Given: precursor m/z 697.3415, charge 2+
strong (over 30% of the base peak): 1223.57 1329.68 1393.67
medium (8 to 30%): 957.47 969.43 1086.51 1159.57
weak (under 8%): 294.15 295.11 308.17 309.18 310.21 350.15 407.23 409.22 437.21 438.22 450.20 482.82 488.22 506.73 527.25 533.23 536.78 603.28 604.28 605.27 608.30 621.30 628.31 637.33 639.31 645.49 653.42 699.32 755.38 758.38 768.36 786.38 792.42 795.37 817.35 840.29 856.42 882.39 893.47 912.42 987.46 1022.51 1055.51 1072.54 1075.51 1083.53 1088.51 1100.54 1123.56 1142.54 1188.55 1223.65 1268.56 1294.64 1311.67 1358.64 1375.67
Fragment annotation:
y2	294.15
y3	407.23
y5	608.30
y6	755.38
y7	856.42
y8	957.47
y9	1086.51
y10	1223.57
b3	308.17
b4	437.21
b6	639.31
b7	786.38
b9	987.46
b10	1100.54
y7-64	792.42
y8-64	893.47
y9-64	1022.51
y10-64	1159.57
y10-18^2	603.28
b6-18	621.30
b7-18	768.36
b9-18	969.43
a4	409.22
a10	1072.54
parent	1393.67
internal TFNS	450.20
Top hit: GIHETTFNSIM(ox)K
Probability: 99%
Next best: none close
Mods: oxidation on M11
Elemental formula: C60H96N16O20S
Calculated monoisotopic mass: 1392.6708 Da
Mass error: -1.7 ppm
Intensity explained: 65%
Bonds covered: 8 of 11
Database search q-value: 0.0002
Neutral mass: 1392.668 Da
Order not fixed by the main ion series: G1-I2, N8-S9, M11-K12

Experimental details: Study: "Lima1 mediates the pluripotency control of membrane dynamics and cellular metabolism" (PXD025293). The sample was prepared from Mus musculus. The sample: treatment: proximity-dependent biotinylation of Lima1 interactors; extract: anti-biotin antibody enrichment of biotinylated peptides. The protease used was trypsin. Acquisition was done on timsTOF Pro. Fragment peaks have been charge-reduced to 1+ wherever their charge could be determined.